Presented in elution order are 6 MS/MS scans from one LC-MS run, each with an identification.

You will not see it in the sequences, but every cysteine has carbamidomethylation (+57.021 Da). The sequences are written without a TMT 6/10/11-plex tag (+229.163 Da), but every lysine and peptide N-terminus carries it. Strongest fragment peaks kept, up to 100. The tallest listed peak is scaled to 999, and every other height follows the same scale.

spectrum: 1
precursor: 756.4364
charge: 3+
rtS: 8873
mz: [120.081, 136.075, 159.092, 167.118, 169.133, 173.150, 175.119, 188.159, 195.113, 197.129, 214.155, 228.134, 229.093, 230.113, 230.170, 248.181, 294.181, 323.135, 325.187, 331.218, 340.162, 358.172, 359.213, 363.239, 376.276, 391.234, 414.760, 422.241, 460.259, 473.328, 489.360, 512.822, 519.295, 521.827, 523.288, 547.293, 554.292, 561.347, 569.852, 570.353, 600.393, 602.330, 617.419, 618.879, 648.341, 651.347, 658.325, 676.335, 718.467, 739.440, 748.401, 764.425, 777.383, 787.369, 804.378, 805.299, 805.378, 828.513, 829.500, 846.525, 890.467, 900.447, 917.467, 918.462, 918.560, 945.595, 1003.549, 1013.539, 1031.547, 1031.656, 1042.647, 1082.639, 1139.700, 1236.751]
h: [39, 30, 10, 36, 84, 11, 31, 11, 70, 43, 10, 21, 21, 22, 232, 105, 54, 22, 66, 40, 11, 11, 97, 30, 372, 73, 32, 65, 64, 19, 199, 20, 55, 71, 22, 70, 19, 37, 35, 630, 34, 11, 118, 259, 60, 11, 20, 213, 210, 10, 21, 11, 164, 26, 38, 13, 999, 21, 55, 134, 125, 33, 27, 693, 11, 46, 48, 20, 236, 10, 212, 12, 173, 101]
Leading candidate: ETSEELLPPPVQTQIK
Chance of being right: 99%
Modifications: only the fixed ones
Ion assignments: 167.12 -> internal PP-CO, 169.13 -> internal PV-CO, 195.11 -> internal PP, 197.13 -> internal PV, 228.13 -> internal VQ, 230.11 -> internal QT, 230.17 -> intact tag, 294.18 -> internal PPV, 325.19 -> internal PVQ, 331.22 -> a1, 340.16 -> internal QTQ-H2O, 358.17 -> internal QTQ, 359.21 -> b1, 376.28 -> y1, 391.23 -> internal PPPV, 414.76 -> y5-H2O²⁺, 422.24 -> internal PPVQ, 460.26 -> b2, 489.36 -> y2, 512.82 -> y7-H2O²⁺, 519.30 -> a3, 521.83 -> y7²⁺, 523.29 -> internal PPVQT, 547.29 -> b3, 554.29 -> internal PVQTQ, 561.35 -> y8-H2O²⁺, 570.35 -> y8²⁺, 600.39 -> y3-NH3, 617.42 -> y3, 618.88 -> y9²⁺, 648.34 -> a4, 651.35 -> internal PPVQTQ, 658.33 -> b4-H2O, 676.34 -> b4, 718.47 -> y4, 777.38 -> a5, 787.37 -> b5-H2O, 805.38 -> b5, 828.51 -> y5-H2O, 829.50 -> y5-NH3, 846.53 -> y5, 890.47 -> a6, 900.45 -> b6-H2O, 918.46 -> b6, 945.60 -> y6, 1003.55 -> a7, 1013.54 -> b7-H2O, 1031.55 -> b7, 1042.65 -> y7, 1139.70 -> y8, 1236.75 -> y9

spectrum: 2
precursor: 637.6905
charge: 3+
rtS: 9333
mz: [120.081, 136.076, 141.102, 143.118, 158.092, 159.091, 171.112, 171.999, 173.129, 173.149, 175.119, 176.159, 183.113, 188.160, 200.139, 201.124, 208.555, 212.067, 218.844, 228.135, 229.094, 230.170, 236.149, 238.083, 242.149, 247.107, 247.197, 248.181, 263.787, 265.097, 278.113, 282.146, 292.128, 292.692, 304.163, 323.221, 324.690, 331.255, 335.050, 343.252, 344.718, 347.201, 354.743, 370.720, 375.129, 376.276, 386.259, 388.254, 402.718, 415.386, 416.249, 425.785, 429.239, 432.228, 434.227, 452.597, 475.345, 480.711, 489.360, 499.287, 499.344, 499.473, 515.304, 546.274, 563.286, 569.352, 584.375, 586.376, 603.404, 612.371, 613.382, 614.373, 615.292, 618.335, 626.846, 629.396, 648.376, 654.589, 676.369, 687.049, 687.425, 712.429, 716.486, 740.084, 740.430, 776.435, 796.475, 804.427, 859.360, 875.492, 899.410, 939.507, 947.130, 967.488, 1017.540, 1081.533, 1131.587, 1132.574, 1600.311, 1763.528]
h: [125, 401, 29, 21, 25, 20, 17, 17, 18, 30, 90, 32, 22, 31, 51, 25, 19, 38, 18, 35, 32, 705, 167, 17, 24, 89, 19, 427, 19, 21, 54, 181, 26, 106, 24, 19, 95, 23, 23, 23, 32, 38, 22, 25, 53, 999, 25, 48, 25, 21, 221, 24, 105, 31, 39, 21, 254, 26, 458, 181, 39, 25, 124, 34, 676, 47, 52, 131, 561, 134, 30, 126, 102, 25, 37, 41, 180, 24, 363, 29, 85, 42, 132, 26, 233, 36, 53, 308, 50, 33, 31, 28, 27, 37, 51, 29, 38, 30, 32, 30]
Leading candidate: WM[Oxidation]IQYNNLNLK
Chance of being right: 99%
Modifications: oxidation on M2
Ion assignments: 136.08 -> Y immonium, 159.09 -> W immonium, 200.14 -> internal NL-CO, 228.14 -> internal NL, 229.09 -> internal NN, 230.17 -> intact tag, 242.15 -> internal IQ, 278.11 -> internal YN, 292.13 -> internal QY, 376.28 -> y1, 388.25 -> a1, 416.25 -> b1, 489.36 -> y2, 499.29 -> b2-CH4SO, 563.29 -> b2, 586.38 -> y3-NH3, 603.40 -> y3, 612.37 -> b3-CH4SO, 648.38 -> a3, 676.37 -> b3, 716.49 -> y4, 740.43 -> b4-CH4SO, 776.44 -> a4, 804.43 -> b4, 967.49 -> b5, 1017.54 -> b6-CH4SO, 1081.53 -> b6

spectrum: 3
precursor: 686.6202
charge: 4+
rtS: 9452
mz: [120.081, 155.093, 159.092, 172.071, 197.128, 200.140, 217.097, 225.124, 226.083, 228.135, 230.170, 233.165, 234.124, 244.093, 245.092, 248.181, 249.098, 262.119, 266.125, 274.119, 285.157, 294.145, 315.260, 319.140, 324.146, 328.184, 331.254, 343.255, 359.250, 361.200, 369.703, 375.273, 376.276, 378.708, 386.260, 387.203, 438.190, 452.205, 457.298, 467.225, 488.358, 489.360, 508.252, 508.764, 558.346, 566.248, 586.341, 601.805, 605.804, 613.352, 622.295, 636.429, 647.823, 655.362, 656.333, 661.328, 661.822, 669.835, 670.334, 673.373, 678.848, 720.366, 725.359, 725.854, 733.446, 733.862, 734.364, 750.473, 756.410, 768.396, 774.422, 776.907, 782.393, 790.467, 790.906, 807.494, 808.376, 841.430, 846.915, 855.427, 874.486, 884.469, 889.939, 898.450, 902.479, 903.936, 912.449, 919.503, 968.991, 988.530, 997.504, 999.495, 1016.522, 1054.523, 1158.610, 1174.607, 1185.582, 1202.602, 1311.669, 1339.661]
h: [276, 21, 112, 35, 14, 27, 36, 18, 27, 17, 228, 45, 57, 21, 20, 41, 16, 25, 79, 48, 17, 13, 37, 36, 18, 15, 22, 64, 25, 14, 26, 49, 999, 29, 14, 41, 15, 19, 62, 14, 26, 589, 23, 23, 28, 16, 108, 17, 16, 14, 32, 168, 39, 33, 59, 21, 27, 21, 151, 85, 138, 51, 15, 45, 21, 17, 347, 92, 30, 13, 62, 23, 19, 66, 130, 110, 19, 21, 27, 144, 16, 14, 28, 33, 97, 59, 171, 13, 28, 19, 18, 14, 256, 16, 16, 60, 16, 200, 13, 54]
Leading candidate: INESTQNWHQLENIGNFIK
Chance of being right: 99%
Modifications: only the fixed ones
Ion assignments: 120.08 -> F immonium, 159.09 -> W immonium, 172.07 -> internal GN, 200.14 -> internal NI-CO, 226.08 -> internal NE-H2O, 228.14 -> internal NI, 230.17 -> intact tag, 234.12 -> internal NF-CO, 244.09 -> internal NE, 262.12 -> internal NF, 266.13 -> internal HQ, 285.16 -> internal NIG, 315.26 -> a1, 319.14 -> internal GNF, 324.15 -> internal WH, 343.26 -> b1, 359.25 -> y1-NH3, 376.28 -> y1, 438.19 -> internal NWH, 452.21 -> internal WHQ, 457.30 -> b2, 489.36 -> y2, 508.25 -> internal HQLE, 558.35 -> a3, 566.25 -> internal QNWH, 586.34 -> b3, 636.43 -> y3, 655.36 -> b4-H2O, 661.33 -> b9-H2O²⁺, 661.82 -> b9-NH3²⁺, 670.33 -> b9²⁺, 673.37 -> b4, 725.36 -> b10-H2O²⁺, 725.85 -> b10-NH3²⁺, 733.45 -> y4-NH3, 734.36 -> b10²⁺, 750.47 -> y4, 756.41 -> b5-H2O, 774.42 -> b5, 782.39 -> b11-NH3²⁺, 790.47 -> y5-NH3, 790.91 -> b11²⁺, 807.49 -> y5, 846.92 -> b12-NH3²⁺, 855.43 -> b12²⁺, 874.49 -> a6, 884.47 -> b6-H2O, 902.48 -> b6, 903.94 -> b13-NH3²⁺, 912.45 -> b13²⁺, 968.99 -> b14²⁺, 988.53 -> a7, 997.50 -> b15²⁺, 999.50 -> b7-NH3, 1016.52 -> b7, 1054.52 -> b16²⁺, 1174.61 -> a8, 1185.58 -> b8-NH3, 1202.60 -> b8, 1311.67 -> a9, 1339.66 -> b9

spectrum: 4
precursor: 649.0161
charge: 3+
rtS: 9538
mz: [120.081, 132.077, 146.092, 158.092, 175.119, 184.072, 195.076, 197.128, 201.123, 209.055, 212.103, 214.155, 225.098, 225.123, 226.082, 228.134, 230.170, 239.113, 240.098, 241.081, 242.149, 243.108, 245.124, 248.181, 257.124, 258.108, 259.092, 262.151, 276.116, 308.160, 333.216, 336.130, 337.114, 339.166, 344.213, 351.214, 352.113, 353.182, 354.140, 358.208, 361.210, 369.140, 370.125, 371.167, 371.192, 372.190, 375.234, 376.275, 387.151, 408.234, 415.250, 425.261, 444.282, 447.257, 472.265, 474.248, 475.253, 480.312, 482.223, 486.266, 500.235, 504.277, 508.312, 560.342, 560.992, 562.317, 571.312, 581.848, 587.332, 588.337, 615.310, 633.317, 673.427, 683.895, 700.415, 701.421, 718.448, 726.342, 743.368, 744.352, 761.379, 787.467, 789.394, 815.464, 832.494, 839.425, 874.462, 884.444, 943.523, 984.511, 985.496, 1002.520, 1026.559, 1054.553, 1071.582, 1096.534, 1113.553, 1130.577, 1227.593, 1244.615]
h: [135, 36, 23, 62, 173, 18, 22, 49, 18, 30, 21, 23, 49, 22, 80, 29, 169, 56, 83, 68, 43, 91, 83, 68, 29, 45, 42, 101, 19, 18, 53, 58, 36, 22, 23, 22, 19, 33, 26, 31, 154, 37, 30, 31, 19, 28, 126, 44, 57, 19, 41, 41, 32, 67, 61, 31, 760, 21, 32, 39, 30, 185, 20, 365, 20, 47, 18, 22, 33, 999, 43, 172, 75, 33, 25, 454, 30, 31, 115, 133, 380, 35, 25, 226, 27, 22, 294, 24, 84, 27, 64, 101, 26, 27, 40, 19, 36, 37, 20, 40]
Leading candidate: MNLLNQQIQEELSR
Chance of being right: 99%
Modifications: only the fixed ones
Ion assignments: 158.09 -> y1-NH3, 175.12 -> y1, 201.12 -> internal LS, 214.16 -> internal QI-CO, 228.13 -> internal NL, 230.17 -> intact tag, 240.10 -> internal QE-H2O, 241.08 -> internal EE-H2O, 242.15 -> internal QI, 243.11 -> internal NQ, 245.12 -> y2-NH3, 257.12 -> internal QQ, 258.11 -> internal QE, 259.09 -> internal EE, 262.15 -> y2, 308.16 -> y5-H2O²⁺, 333.22 -> a1, 353.18 -> internal IQE-H2O, 358.21 -> y3-NH3, 361.21 -> b1, 369.14 -> internal QEE-H2O, 371.17 -> internal NQQ, 371.19 -> internal IQE, 372.19 -> y6-H2O²⁺, 375.23 -> y3, 387.15 -> internal QEE, 447.26 -> a2, 475.25 -> b2, 486.27 -> y4-H2O, 500.24 -> internal IQEE, 504.28 -> y4, 560.34 -> a3, 571.31 -> b3-NH3, 588.34 -> b3, 615.31 -> y5-H2O, 633.32 -> y5, 673.43 -> a4, 701.42 -> b4, 743.37 -> y6-H2O, 744.35 -> y6-NH3, 761.38 -> y6, 787.47 -> a5, 815.46 -> b5, 874.46 -> y7, 943.52 -> b6, 984.51 -> y8-H2O, 985.50 -> y8-NH3, 1002.52 -> y8, 1054.55 -> b7-NH3, 1071.58 -> b7, 1113.55 -> y9-NH3, 1130.58 -> y9, 1227.59 -> y10-NH3, 1244.62 -> y10

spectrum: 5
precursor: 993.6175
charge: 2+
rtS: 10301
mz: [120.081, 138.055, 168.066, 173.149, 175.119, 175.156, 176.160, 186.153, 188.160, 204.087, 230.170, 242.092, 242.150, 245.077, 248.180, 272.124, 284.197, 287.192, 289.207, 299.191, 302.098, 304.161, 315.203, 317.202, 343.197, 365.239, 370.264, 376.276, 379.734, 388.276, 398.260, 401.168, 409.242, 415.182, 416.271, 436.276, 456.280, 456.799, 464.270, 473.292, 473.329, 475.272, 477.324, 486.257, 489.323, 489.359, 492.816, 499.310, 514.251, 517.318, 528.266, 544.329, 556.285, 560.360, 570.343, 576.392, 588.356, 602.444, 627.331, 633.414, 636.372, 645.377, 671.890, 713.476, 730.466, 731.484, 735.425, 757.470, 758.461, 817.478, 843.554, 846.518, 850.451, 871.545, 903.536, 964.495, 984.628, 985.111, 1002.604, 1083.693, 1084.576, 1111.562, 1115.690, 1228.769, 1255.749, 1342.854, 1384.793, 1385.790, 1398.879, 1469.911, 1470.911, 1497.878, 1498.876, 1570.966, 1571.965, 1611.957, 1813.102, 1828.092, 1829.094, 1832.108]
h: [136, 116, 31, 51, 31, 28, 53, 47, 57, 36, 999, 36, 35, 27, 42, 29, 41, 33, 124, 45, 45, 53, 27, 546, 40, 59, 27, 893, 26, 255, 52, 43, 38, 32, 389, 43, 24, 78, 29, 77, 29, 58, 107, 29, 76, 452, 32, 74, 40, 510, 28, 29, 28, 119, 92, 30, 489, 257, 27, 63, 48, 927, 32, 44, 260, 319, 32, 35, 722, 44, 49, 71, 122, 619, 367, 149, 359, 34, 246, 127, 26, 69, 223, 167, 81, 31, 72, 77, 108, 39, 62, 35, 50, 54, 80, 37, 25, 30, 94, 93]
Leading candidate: SVTAGIIIVGDEILK
Chance of being right: 99%
Modifications: only the fixed ones
Ion assignments: 230.17 -> intact tag, 242.15 -> internal AGI, 245.08 -> internal DE, 272.12 -> internal VGD, 284.20 -> internal GII, 289.21 -> a1, 302.10 -> internal GDE, 317.20 -> b1, 343.20 -> internal TAGI, 376.28 -> y1, 388.28 -> a2, 398.26 -> b2-H2O, 401.17 -> internal VGDE, 415.18 -> internal GDEI, 416.27 -> b2, 489.32 -> a3, 489.36 -> y2, 499.31 -> b3-H2O, 517.32 -> b3, 560.36 -> a4, 570.34 -> b4-H2O, 588.36 -> b4, 602.44 -> y3, 645.38 -> b5, 713.48 -> y4-H2O, 730.47 -> a6, 731.48 -> y4, 758.46 -> b6, 843.55 -> a7, 846.52 -> y5, 871.55 -> b7, 903.54 -> y6, 984.63 -> b8, 985.11 -> p-NH3²⁺, 1002.60 -> y7, 1083.69 -> b9, 1115.69 -> y8, 1228.77 -> y9, 1255.75 -> b11, 1384.79 -> b12, 1385.79 -> b12+i, 1398.88 -> y11, 1469.91 -> y12, 1470.91 -> y12+i, 1497.88 -> b13, 1498.88 -> b13+i, 1570.97 -> y13, 1571.97 -> y13+i

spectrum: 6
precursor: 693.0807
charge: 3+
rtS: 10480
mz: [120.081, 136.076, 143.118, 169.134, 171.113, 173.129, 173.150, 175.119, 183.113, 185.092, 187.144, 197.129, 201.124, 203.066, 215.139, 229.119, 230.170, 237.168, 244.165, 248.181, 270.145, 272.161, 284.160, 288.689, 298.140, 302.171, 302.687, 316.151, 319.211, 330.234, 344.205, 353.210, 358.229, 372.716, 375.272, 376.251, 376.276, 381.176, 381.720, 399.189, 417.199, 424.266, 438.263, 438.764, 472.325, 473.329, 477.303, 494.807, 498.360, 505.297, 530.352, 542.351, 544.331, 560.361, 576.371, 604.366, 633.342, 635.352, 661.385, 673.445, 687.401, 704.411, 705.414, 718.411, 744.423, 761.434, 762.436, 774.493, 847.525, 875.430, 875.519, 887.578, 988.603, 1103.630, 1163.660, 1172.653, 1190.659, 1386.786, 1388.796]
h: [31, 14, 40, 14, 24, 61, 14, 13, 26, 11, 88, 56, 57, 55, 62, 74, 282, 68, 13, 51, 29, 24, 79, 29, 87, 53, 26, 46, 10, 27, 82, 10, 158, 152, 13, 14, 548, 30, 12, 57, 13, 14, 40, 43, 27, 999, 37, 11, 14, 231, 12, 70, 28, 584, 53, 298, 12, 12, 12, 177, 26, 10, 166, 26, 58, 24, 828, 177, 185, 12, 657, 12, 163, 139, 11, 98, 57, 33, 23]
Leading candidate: QFVTGIIDSLTISPK
Chance of being right: 99%
Modifications: only the fixed ones
Ion assignments: 120.08 -> F immonium, 143.12 -> internal GI-CO, 171.11 -> internal GI, 173.13 -> internal VT-CO, 183.11 -> internal VT-H2O, 185.09 -> internal SP, 187.14 -> internal LT-CO, 197.13 -> internal LT-H2O, 201.12 -> internal VT, 203.07 -> internal DS, 215.14 -> internal LT, 229.12 -> internal ID, 230.17 -> intact tag, 237.17 -> y2²⁺, 272.16 -> internal TGI, 284.16 -> internal SLT-H2O, 298.14 -> internal IDS-H2O, 302.17 -> internal SLT, 316.15 -> internal IDS, 330.23 -> a1, 358.23 -> b1, 376.28 -> y1, 417.20 -> internal DSLT, 473.33 -> y2, 477.30 -> a2, 505.30 -> b2, 542.35 -> y3-H2O, 560.36 -> y3, 576.37 -> a3, 604.37 -> b3, 673.45 -> y4, 687.40 -> p-NH3³⁺, 705.41 -> b4, 744.42 -> b5-H2O, 762.44 -> b5, 774.49 -> y5, 847.53 -> a6, 875.52 -> b6, 887.58 -> y6, 988.60 -> b7, 1103.63 -> b8, 1172.65 -> b9-H2O, 1190.66 -> b9, 1386.79 -> b11-H2O

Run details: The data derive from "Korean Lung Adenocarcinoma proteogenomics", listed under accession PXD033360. The sample originates from Homo sapiens. Sample conditions: material: lung tissue; clinical group: never-smoker lung adenocarcinoma without EGFR or ALK alteration; extract: tryptic peptides, high-pH reversed-phase fraction, global proteome; fraction: 5. Digest: trypsin. Data were collected with HCD fragmentation on Q Exactive.